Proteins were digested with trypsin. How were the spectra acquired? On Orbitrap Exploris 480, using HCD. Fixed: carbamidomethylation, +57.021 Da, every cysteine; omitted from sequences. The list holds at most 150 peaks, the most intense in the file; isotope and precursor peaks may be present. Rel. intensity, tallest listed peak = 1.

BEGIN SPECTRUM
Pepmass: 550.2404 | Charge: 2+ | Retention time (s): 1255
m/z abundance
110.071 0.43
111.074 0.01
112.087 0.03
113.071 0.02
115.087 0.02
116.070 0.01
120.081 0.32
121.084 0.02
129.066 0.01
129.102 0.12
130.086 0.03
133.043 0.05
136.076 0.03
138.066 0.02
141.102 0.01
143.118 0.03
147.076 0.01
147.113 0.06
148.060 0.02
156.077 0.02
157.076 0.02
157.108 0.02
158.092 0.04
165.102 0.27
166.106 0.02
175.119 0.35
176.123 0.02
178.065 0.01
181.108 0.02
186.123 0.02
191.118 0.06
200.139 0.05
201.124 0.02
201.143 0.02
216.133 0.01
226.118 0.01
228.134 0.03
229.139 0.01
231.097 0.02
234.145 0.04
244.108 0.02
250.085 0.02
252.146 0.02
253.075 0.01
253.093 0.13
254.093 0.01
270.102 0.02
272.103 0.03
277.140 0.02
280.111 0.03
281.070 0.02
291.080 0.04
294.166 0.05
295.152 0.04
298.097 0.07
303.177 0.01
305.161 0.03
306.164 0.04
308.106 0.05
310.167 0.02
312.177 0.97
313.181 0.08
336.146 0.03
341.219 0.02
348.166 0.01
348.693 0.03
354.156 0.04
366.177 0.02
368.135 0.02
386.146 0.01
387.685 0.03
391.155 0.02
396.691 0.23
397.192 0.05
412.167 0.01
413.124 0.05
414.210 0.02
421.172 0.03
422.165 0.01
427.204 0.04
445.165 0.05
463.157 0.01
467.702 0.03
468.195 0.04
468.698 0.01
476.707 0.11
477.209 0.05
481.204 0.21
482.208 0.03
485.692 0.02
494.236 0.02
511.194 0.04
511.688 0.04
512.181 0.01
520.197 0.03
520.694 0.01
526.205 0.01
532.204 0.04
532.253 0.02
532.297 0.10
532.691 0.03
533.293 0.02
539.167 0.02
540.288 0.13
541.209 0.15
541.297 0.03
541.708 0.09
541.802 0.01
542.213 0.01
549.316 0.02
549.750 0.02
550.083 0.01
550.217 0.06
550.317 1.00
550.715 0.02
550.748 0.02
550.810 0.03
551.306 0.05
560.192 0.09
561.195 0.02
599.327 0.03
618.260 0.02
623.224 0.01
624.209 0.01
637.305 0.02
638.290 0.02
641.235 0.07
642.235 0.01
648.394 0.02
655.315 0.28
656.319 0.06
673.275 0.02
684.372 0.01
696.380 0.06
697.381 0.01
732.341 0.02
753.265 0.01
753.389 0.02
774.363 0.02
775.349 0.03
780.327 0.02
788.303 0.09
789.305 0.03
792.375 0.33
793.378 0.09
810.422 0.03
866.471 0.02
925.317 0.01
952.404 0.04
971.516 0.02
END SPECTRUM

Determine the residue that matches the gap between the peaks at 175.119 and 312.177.
The gap amounts to 137.058; the matching residue is histidine (H) at residue mass 137.059.

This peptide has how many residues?
Length: 8 residues.

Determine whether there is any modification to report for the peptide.
No reportable modification.

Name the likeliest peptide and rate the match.
#1 FCHDIDHR 99%

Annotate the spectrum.
mz,ion
312.177,y(2)
110.071,Imm-H
175.119,y(1)
792.375,y(6)
120.081,Imm-F
655.315,y(5)
396.691,y(6)^2+
481.204,int HDID
253.093,int HD
540.288,y(4)
476.707,y(7)^2+
788.303,b(6)
793.378,y(6) isotope
560.192,b(4)
313.181,y(2) isotope
298.097,int CH
656.319,y(5) isotope
308.106,b(2)
397.192,y(6)^2+ isotope
445.165,b(3)
133.043,Imm-C(cam)
477.209,y(7)^2+ isotope
413.124,int CHD
294.166,y(2)-18
427.204,y(3)
295.152,y(2)-17
158.092,y(1)-17
952.404,y(7)
468.195,y(7)-17^2+
112.087,Imm-R-17
482.208,int HDID isotope
387.685,y(6)-18^2+
280.111,a(2)
467.702,y(7)-18^2+
789.305,b(6) isotope
775.349,y(6)-17
176.123,y(1) isotope
673.275,b(5)
157.108,y(1)-18
366.177,int HDI
774.363,y(6)-18
637.305,y(5)-18
638.290,y(5)-17
121.084,Imm-F isotope
561.195,b(4) isotope
270.102,int CH-28
254.093,int HD isotope
526.205,int CHDI
468.698,y(7)-17^2+ isotope
111.074,Imm-H isotope

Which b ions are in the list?
b2, b3, b4, b5 and b6.